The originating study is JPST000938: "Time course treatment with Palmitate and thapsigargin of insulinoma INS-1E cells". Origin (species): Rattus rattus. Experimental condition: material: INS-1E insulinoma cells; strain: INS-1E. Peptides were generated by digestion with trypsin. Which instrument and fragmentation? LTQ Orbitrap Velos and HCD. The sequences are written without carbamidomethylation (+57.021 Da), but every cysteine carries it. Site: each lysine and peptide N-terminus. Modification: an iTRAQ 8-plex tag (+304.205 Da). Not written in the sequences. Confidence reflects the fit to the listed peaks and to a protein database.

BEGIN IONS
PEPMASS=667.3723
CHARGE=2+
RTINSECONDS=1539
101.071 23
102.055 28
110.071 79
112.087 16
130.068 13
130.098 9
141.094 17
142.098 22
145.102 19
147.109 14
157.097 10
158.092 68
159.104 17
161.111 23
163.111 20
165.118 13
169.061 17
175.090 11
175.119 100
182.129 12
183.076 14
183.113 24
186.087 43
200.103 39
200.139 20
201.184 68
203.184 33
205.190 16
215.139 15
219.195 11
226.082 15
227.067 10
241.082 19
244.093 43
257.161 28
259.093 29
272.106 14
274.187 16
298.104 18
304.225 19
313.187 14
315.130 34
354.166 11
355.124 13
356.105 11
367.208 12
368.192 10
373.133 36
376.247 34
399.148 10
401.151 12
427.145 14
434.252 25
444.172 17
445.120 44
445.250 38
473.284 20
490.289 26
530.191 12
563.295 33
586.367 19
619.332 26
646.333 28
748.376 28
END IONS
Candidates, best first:
1. ANEEIAQVR [0.99]
Matched intensity: 32%; Bonds covered: 7 of 8; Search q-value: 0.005; Observed mass: 1332.730 Da; Order taken from the database: A6-Q7
Ion assignments:
175.119 → y1
158.092 → y1-NH3
373.133 → NEE internal
376.247 → b1
257.161 → y2-NH3
102.055 → immonium E
748.376 → b4
619.332 → b3
490.289 → b2
101.071 → immonium Q
473.284 → y4
586.367 → y5
112.087 → immonium R-NH3
274.187 → y2
313.187 → IAQ internal
355.124 → NEE-H2O internal